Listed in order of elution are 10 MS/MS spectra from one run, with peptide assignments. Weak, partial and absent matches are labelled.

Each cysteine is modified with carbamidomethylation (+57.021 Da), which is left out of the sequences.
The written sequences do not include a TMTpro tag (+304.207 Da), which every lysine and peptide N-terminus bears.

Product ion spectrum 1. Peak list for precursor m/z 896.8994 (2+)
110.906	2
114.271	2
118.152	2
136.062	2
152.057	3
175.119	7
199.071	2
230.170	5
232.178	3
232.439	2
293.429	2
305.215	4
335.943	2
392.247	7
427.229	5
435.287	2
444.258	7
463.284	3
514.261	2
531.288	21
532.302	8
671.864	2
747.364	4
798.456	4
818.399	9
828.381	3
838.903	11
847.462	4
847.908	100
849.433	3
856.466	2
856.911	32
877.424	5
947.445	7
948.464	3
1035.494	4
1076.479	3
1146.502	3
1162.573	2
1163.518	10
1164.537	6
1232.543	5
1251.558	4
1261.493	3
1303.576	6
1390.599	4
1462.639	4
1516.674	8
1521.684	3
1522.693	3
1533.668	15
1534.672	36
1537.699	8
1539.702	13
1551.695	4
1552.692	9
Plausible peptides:
  SAS(+79.97)SEEASESPTAR | 99%
Elemental formula: C62[13C]7H115N18[15N]2O33P
Monoisotopic mass: 1791.7849 Da
Bond coverage: 10 of 13
Taxon: Homo sapiens
Observed mass: 1791.784 Da
Annotation: 175.119 [y1], 305.215 [whole tag], 392.247 [b1], 427.229 [y4-NH3], 435.287 [a2], 444.258 [y4], 463.284 [b2], 514.261 [y5-NH3], 531.288 [y5], 532.302 [b3-H3PO4], 747.364 [y7], 818.399 [y8], 847.908 [precursor-H3PO4(2+)], 877.424 [b6-H3PO4], 947.445 [y9], 948.464 [b7-H3PO4], 1035.494 [b8-H3PO4], 1076.479 [y10], 1146.502 [y11-NH3], 1163.518 [y11], 1164.537 [b9-H3PO4], 1232.543 [y12-H3PO4], 1251.558 [b10-H3PO4], 1303.576 [y13-H3PO4]

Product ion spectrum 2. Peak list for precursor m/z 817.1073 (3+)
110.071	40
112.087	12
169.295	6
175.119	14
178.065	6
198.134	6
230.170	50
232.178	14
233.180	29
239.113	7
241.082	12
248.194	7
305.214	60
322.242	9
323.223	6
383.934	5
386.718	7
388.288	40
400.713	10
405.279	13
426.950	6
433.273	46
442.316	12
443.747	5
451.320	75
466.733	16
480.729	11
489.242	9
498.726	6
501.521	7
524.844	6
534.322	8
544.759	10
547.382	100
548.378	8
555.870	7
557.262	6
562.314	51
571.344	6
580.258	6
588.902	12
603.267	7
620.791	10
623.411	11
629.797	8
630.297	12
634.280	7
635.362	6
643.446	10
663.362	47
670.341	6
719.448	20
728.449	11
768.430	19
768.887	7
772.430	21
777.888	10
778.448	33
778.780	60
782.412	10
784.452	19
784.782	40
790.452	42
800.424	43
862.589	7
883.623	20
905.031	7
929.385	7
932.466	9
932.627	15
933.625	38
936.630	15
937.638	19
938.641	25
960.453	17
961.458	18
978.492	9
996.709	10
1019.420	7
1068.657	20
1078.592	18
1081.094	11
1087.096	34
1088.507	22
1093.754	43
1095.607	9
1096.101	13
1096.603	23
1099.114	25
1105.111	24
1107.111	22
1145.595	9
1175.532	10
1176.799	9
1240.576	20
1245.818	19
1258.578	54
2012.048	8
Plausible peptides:
  QETHCQST(+79.97)PLKK | 99%
Elemental formula: C84[13C]21H177N22[15N]6O33PS
Monoisotopic mass: 2448.3018 Da
Bond coverage: 11 of 11
Taxon: Homo sapiens
Observed mass: 2448.300 Da
Annotation: 110.071 [immonium H], 305.214 [whole tag], 400.713 [b4(2+)], 405.279 [a1], 433.273 [b1], 442.316 [y2(2+)], 451.320 [y1], 480.729 [b5(2+)], 534.322 [a2], 544.759 [b6(2+)], 547.382 [y4(2+)], 562.314 [b2], 588.902 [y5-H3PO4(2+)], 629.797 [b8-H3PO4(2+)], 630.297 [b8-H3PO4(2+)+i], 635.362 [a3], 643.446 [internal PLK], 663.362 [b3], 772.430 [a4], 782.412 [b4-H2O], 784.452 [precursor-H3PO4(3+)], 784.782 [precursor-H3PO4(3+)+i], 800.424 [b4], 883.623 [y2], 960.453 [b5], 961.458 [b5+i], 996.709 [y3], 1088.507 [b6], 1093.754 [y4], 1175.532 [b7], 1176.799 [y5-H3PO4], 1258.578 [b8-H3PO4]

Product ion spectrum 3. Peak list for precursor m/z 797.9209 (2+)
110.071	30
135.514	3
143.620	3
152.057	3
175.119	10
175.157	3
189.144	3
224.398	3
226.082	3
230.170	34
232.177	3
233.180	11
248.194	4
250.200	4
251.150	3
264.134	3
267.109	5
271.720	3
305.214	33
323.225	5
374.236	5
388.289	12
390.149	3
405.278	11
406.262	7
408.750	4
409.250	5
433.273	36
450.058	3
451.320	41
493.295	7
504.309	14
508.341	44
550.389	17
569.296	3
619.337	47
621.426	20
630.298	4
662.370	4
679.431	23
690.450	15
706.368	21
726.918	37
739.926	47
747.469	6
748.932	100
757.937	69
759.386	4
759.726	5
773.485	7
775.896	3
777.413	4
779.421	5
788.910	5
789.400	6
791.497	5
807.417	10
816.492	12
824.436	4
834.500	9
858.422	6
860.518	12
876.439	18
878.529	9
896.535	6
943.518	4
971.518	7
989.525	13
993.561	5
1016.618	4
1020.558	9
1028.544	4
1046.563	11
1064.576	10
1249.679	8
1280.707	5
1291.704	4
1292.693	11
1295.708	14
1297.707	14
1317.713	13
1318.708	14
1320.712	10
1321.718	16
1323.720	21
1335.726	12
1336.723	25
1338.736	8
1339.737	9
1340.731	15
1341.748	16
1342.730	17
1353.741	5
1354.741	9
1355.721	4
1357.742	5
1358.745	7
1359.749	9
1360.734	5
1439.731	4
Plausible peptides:
  QADSTS(+79.97)IGK | 99%
Elemental formula: C52[13C]14H114N13[15N]4O25P
Monoisotopic mass: 1593.8260 Da
Bond coverage: 8 of 8
Taxon: Homo sapiens
Observed mass: 1593.827 Da
Annotation: 305.214 [whole tag], 405.278 [a1], 433.273 [b1], 451.320 [y1], 504.309 [b2], 508.341 [y2], 619.337 [b3], 621.426 [y3], 690.450 [y4-H3PO4], 706.368 [b4], 748.932 [precursor-H3PO4(2+)], 779.421 [a5], 788.910 [precursor-H2O(2+)], 789.400 [precursor-NH3(2+)], 791.497 [y5-H3PO4], 807.417 [b5], 876.439 [b6-H3PO4], 878.529 [y6-H3PO4], 989.525 [b7-H3PO4], 993.561 [y7-H3PO4]

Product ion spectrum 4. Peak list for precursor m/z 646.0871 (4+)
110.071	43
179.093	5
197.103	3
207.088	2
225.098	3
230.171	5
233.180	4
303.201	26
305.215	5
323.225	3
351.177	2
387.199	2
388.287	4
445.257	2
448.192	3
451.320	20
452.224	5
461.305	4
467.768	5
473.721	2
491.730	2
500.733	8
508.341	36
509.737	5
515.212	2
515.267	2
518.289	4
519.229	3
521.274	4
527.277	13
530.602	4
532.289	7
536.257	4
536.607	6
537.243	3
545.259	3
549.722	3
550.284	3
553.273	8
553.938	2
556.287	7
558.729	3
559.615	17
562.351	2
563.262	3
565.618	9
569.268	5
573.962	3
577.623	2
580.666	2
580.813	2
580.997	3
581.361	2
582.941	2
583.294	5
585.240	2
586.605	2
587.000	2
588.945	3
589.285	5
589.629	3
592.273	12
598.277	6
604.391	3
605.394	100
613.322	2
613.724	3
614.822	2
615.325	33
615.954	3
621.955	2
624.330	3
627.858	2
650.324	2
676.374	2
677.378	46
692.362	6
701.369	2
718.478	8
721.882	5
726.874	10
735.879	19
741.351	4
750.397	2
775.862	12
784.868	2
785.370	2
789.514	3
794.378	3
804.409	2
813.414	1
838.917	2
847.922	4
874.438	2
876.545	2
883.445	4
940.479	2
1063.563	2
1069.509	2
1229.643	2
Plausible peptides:
  GVTDTREPS(+79.97)PGSHSALPGK | 99%
Elemental formula: C95[13C]14H180N27[15N]4O38P
Monoisotopic mass: 2580.3194 Da
Bond coverage: 15 of 18
Taxon: Homo sapiens
Observed mass: 2580.319 Da
Annotation: 110.071 [immonium H], 197.103 [internal SH-CO], 207.088 [internal SH-H2O], 225.098 [internal SH], 303.201 [y3(2+)], 305.215 [whole tag], 387.199 [internal TRE], 451.320 [y1], 461.305 [b2], 467.768 [b6(2+)], 508.341 [y2], 532.289 [b7(2+)], 537.243 [internal PGSHSA], 562.351 [b3], 569.268 [b13(3+)], 580.813 [b8(2+)], 598.277 [b14(3+)], 605.394 [y3], 615.325 [b9-H3PO4(2+)], 621.955 [b15(3+)], 627.858 [y10(2+)], 677.378 [b4], 692.362 [b11-H3PO4(2+)], 718.478 [y4], 735.879 [b12-H3PO4(2+)], 741.351 [b11(2+)], 775.862 [b12-H2O(2+)], 784.868 [b12(2+)], 785.370 [b12(2+)+i], 789.514 [y5], 804.409 [b13-H3PO4(2+)], 847.922 [b14-H3PO4(2+)], 876.545 [y6], 883.445 [b15-H3PO4(2+)], 1063.563 [b7], 1229.643 [b9-H3PO4]

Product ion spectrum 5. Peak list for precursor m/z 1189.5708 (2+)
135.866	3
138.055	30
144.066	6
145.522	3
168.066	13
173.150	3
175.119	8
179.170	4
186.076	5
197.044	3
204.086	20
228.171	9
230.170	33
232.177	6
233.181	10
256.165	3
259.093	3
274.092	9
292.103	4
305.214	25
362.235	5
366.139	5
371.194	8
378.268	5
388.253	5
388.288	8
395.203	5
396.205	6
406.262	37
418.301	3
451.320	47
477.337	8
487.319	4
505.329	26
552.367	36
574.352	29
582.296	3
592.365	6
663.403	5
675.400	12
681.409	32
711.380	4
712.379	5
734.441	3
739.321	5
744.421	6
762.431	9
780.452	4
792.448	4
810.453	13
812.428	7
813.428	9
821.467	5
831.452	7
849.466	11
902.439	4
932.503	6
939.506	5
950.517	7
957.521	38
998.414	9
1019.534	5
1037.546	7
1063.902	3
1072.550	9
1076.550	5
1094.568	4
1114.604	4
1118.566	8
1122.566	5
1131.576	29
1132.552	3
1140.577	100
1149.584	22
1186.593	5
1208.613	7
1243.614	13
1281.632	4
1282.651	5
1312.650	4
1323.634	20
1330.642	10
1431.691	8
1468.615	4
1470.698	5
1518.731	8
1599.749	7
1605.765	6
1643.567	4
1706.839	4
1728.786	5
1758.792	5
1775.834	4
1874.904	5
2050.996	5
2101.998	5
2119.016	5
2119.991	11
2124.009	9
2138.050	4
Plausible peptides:
  TVST(+79.97)SSTSGNDFEETK | 65%
  TVS(+79.97)TSSTSGNDFEETK | 10%
  TVSTS(+79.97)STSGNDFEETK | 10%
  TVSTSS(+79.97)TSGNDFEETK | 10%
Taxon: Homo sapiens
Observed mass: 2377.127 Da
Annotation for the leading candidate: 259.093 [internal EE], 305.214 [whole tag], 378.268 [a1], 406.262 [b1], 451.320 [y1], 477.337 [a2], 487.319 [b2-H2O], 505.329 [b2], 552.367 [y2], 574.352 [b3-H2O], 592.365 [b3], 663.403 [y3-H2O], 675.400 [b4-H3PO4], 681.409 [y3], 762.431 [b5-H3PO4], 792.448 [y4-H2O], 810.453 [y4], 849.466 [b6-H3PO4], 939.506 [y5-H2O], 950.517 [b7-H3PO4], 957.521 [y5], 1037.546 [b8-H3PO4], 1072.550 [y6], 1094.568 [b9-H3PO4], 1140.577 [precursor-H3PO4(2+)], 1186.593 [y7], 1208.613 [b10-H3PO4], 1243.614 [y8], 1323.634 [b11-H3PO4], 1330.642 [y9], 1431.691 [y10], 1470.698 [b12-H3PO4], 1518.731 [y11], 1599.749 [b13-H3PO4], 1605.765 [y12], 1728.786 [b14-H3PO4], 1775.834 [y14-H3PO4], 1874.904 [y15-H3PO4]

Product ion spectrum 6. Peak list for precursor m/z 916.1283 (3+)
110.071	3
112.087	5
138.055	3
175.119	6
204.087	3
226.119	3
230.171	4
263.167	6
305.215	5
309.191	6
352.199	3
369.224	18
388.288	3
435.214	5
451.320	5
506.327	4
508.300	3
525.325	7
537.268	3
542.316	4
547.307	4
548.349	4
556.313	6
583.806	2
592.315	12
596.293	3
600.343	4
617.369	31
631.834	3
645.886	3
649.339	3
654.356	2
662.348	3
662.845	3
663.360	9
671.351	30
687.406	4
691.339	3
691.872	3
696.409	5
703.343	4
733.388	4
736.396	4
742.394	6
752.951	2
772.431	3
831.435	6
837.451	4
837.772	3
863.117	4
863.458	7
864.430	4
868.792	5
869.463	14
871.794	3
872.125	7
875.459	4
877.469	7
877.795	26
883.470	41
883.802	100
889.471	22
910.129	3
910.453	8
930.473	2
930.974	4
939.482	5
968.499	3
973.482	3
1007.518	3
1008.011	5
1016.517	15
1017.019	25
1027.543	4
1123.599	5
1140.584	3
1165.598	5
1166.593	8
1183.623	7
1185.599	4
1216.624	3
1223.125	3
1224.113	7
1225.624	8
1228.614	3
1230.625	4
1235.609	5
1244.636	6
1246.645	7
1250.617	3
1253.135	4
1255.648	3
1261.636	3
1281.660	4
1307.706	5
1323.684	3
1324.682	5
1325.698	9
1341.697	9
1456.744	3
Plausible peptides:
  SRS(+79.97)PGPPQVDGTPTMSLERPPR | 98%
Elemental formula: C107[13C]7H190N33[15N]2O39PS
Monoisotopic mass: 2745.3594 Da
Bond coverage: 9 of 21
Taxon: Homo sapiens
Observed mass: 2745.363 Da
Annotation: 112.087 [immonium R-NH3], 175.119 [y1], 226.119 [internal PQ], 263.167 [y4(2+)], 305.215 [whole tag], 309.191 [b3-H3PO4(2+)], 352.199 [y3-NH3], 369.224 [y3], 435.214 [b5(2+)], 508.300 [y4-NH3], 525.325 [y4], 537.268 [internal PPQVD], 547.307 [b8-H3PO4(2+)], 548.349 [b2], 583.806 [y10-NH3(2+)], 592.315 [y10(2+)], 596.293 [b8(2+)], 617.369 [b3-H3PO4], 662.348 [y12-H2O(2+)], 662.845 [y12-NH3(2+)], 671.351 [y12(2+)], 703.343 [b10(2+)], 733.388 [b12-H3PO4(2+)], 837.451 [y7-NH3], 883.470 [precursor-H3PO4(3+)], 883.802 [precursor-H3PO4(3+)+i], 910.129 [precursor-H2O(3+)], 910.453 [precursor-NH3(3+)], 930.473 [y17-H2O(2+)], 930.974 [y17-NH3(2+)], 939.482 [y17(2+)], 968.499 [y8-NH3], 1007.518 [y19-H2O(2+)], 1008.011 [y19-NH3(2+)], 1016.517 [y19(2+)], 1017.019 [y19(2+)+i], 1140.584 [b19-H3PO4(2+)], 1166.593 [y10-NH3], 1183.623 [y10], 1307.706 [b10-H3PO4], 1323.684 [y12-H2O], 1324.682 [y12-NH3], 1341.697 [y12]

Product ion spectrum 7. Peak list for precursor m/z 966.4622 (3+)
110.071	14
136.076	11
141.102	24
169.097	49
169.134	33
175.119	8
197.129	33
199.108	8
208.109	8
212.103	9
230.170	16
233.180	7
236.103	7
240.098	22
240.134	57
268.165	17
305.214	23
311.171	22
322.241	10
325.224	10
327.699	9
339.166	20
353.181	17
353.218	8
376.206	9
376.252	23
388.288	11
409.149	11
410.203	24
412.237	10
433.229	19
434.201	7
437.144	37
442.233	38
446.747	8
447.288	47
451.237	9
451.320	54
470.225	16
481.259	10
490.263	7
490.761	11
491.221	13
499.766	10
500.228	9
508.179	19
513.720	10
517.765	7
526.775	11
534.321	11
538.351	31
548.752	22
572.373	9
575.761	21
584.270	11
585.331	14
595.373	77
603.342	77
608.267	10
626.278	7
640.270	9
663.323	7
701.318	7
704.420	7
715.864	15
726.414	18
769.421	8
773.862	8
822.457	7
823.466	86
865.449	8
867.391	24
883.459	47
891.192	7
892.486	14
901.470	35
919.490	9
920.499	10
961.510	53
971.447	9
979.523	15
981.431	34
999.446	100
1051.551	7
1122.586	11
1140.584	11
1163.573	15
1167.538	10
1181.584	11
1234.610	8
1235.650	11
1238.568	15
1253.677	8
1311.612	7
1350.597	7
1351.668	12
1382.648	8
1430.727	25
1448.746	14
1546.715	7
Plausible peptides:
  AASS(+79.97)PSNPAALPVASDSS(+79.97)PMGSK | 98%
Elemental formula: C104[13C]14H197N27[15N]4O46P2S
Monoisotopic mass: 2896.3576 Da
Bond coverage: 14 of 22
Taxon: Homo sapiens
Observed mass: 2896.365 Da
Annotation: 141.102 [internal PA-CO], 169.097 [internal PA], 169.134 [internal PV-CO], 197.129 [internal PV], 212.103 [internal NP], 240.134 [internal PAA], 268.165 [internal PVA], 305.214 [whole tag], 353.218 [internal PAAL], 376.252 [b1], 412.237 [y5(2+)], 446.747 [y6-H3PO4(2+)], 447.288 [b2], 451.320 [y1], 470.225 [internal PVASD], 490.263 [y7-H3PO4(2+)], 534.321 [b3], 538.351 [y2], 595.373 [y3], 603.342 [b4-H3PO4], 701.318 [b4], 726.414 [y4], 773.862 [y12(2+)], 823.466 [y5], 867.391 [b6-H2O], 892.486 [y6-H3PO4], 901.470 [b7-H3PO4], 971.447 [a7], 979.523 [y7-H3PO4], 981.431 [b7-H2O], 999.446 [b7], 1167.538 [b9], 1181.584 [y9-H3PO4], 1238.568 [b10], 1253.677 [b11-H3PO4], 1350.597 [y10], 1351.668 [b11], 1448.746 [y12-H3PO4], 1546.715 [y12]

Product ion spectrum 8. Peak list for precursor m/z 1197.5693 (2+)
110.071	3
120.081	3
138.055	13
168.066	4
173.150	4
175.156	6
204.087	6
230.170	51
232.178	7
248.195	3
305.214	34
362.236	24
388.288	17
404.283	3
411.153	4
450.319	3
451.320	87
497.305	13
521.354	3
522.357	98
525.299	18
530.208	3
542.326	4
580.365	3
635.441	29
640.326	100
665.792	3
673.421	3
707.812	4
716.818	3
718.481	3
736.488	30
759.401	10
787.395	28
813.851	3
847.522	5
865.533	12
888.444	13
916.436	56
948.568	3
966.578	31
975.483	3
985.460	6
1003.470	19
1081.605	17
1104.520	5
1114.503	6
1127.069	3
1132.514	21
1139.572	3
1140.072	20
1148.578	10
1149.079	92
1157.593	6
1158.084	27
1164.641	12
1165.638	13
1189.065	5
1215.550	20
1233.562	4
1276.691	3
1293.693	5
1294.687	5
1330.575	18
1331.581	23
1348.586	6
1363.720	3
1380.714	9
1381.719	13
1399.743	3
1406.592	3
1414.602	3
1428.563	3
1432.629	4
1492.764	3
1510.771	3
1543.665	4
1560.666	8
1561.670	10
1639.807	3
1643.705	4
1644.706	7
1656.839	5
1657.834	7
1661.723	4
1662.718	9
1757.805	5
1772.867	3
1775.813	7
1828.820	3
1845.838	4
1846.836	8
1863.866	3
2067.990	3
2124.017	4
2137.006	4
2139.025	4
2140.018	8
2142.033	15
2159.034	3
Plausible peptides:
  GYDFESET(+79.97)DTETIAK | 98%
Elemental formula: C89[13C]14H159N18[15N]4O40P
Monoisotopic mass: 2393.1173 Da
Bond coverage: 14 of 14
Taxon: Homo sapiens
Observed mass: 2393.124 Da
Annotation: 120.081 [immonium F], 305.214 [whole tag], 362.236 [b1], 451.320 [y1], 497.305 [a2], 522.357 [y2], 525.299 [b2], 635.441 [y3], 640.326 [b3], 718.481 [y4-H2O], 736.488 [y4], 759.401 [a4], 787.395 [b4], 847.522 [y5-H2O], 865.533 [y5], 888.444 [a5], 916.436 [b5], 948.568 [y6-H2O], 966.578 [y6], 985.460 [b6-H2O], 1003.470 [b6], 1081.605 [y7], 1104.520 [a7], 1114.503 [b7-H2O], 1132.514 [b7], 1148.578 [precursor-H3PO4(2+)], 1164.641 [y8-H3PO4], 1165.638 [y8-H3PO4+i], 1215.550 [b8-H3PO4], 1293.693 [y9-H3PO4], 1294.687 [y9-H3PO4+i], 1330.575 [b9-H3PO4], 1331.581 [b9-H3PO4+i], 1380.714 [y10-H3PO4], 1381.719 [y10-H3PO4+i], 1428.563 [b9], 1560.666 [b11-H3PO4], 1561.670 [b11-H3PO4+i], 1656.839 [y12-H3PO4], 1657.834 [y12-H3PO4+i], 1661.723 [b12-H3PO4], 1845.838 [b14-H3PO4], 1846.836 [b14-H3PO4+i]

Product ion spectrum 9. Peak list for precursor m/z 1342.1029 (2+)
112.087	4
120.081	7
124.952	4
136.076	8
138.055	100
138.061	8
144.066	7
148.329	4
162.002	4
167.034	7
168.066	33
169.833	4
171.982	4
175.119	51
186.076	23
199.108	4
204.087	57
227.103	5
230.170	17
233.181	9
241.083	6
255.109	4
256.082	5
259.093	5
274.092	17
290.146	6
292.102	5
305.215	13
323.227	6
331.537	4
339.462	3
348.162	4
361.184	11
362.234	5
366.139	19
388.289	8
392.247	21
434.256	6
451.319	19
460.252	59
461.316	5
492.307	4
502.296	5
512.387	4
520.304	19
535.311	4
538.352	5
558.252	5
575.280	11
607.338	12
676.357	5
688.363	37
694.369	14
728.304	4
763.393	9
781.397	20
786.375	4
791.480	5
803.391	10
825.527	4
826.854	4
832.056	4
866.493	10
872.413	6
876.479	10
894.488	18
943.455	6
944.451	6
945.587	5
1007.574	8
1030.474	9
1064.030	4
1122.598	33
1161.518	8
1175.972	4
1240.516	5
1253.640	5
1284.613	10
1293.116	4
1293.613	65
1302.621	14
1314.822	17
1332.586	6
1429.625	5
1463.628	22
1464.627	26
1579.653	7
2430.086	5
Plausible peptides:
  SQSSSLLDMGNMSAS(+79.97)DLDVADR | 98%
Elemental formula: C98[13C]7H177N28[15N]2O45PS2
Monoisotopic mass: 2682.1839 Da
Bond coverage: 16 of 21
Taxon: Homo sapiens
Observed mass: 2682.191 Da
Annotation: 112.087 [immonium R-NH3], 175.119 [y1], 290.146 [y2], 305.215 [whole tag], 361.184 [y3], 392.247 [b1], 460.252 [y4], 492.307 [a2], 502.296 [b2-H2O], 520.304 [b2], 558.252 [y5-NH3], 575.280 [y5], 607.338 [b3], 676.357 [b4-H2O], 688.363 [y6], 694.369 [b4], 763.393 [b5-H2O], 781.397 [b5], 803.391 [y7], 866.493 [a6], 872.413 [y8-H3PO4], 876.479 [b6-H2O], 894.488 [b6], 943.455 [y9-H3PO4], 944.451 [y9-H3PO4+i], 1007.574 [b7], 1030.474 [y10-H3PO4], 1122.598 [b8], 1161.518 [y11-H3PO4], 1253.640 [b9], 1293.116 [precursor-H3PO4(2+)], 1332.586 [y13-H3PO4], 1463.628 [y14-H3PO4], 1464.627 [y14-H3PO4+i]

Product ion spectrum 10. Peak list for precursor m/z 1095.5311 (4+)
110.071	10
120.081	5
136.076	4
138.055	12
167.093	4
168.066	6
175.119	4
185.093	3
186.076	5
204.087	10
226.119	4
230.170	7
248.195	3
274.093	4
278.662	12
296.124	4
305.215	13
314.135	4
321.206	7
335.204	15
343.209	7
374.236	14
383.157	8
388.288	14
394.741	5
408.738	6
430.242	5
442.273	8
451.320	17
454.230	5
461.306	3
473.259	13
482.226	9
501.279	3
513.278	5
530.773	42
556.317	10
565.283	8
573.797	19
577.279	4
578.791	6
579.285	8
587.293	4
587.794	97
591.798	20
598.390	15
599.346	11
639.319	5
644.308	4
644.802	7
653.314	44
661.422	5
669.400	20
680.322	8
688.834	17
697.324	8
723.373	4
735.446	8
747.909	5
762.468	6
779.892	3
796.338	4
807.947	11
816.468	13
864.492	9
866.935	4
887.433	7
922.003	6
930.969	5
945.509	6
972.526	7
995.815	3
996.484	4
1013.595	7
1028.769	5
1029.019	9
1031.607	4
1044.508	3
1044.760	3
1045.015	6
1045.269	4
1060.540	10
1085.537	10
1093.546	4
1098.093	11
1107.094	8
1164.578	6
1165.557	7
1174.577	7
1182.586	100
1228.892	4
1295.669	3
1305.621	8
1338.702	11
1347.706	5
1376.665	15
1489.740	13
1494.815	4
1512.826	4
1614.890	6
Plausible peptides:
  HNLFEDNMALPS(+79.97)ESVS(+79.97)SLTDLKPPTGSNQASPAR | 25%
  HNLFEDNMALPS(+79.97)ESVSS(+79.97)LTDLKPPTGSNQASPAR | 20%
  HNLFEDNMALPSES(+79.97)VS(+79.97)SLTDLKPPTGSNQASPAR | 20%
  HNLFEDNMALPSES(+79.97)VSS(+79.97)LTDLKPPTGSNQASPAR | 20%
  something else | 15%
Taxon: Homo sapiens
Observed mass: 4378.095 Da
Annotation for the leading candidate: 110.071 [immonium H], 120.081 [immonium F], 175.119 [y1], 185.093 [internal SP], 278.662 [b2(2+)], 305.215 [whole tag], 335.204 [b3(2+)], 343.209 [y3], 408.738 [b4(2+)], 430.242 [y4], 442.273 [b1], 473.259 [b5(2+)], 501.279 [y5], 530.773 [b6(2+)], 556.317 [b2], 578.791 [b7-H2O(2+)], 579.285 [b7-NH3(2+)], 587.794 [b7(2+)], 591.798 [y12(2+)], 644.308 [b8-H2O(2+)], 644.802 [b8-NH3(2+)], 653.314 [b8(2+)], 661.422 [internal DLK], 669.400 [b3], 680.322 [b9-NH3(2+)], 688.834 [b9(2+)], 762.468 [internal TDLK], 807.947 [y13(2+)], 816.468 [b4], 864.492 [y14(2+)], 887.433 [y9], 922.003 [y15(2+)], 945.509 [b5], 972.526 [y16(2+)], 1060.540 [b6], 1085.537 [y11], 1107.094 [y19-H3PO4(2+)], 1164.578 [y12-H2O], 1165.557 [y12-NH3], 1174.577 [b7], 1182.586 [y12], 1305.621 [b8], 1376.665 [b9], 1489.740 [b10], 1614.890 [y13]

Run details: Sample origin: Homo sapiens. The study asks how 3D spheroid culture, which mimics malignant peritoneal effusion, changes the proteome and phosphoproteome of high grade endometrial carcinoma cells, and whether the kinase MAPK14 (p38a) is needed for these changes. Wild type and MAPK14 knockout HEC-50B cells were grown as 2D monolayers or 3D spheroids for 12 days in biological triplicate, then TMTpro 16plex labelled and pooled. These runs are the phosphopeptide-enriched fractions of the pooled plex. Sample conditions: strain: HEC-50B; material: cells; time: 12 days culture; extract: phosphopeptides (Fe-NTA enrichment); mixed conditions: wild type and MAPK14 knockout, 2D monolayer and 3D spheroid; fraction: 1. Protease used: trypsin. MS2 spectra: HCD, acquired on Orbitrap Exploris 480.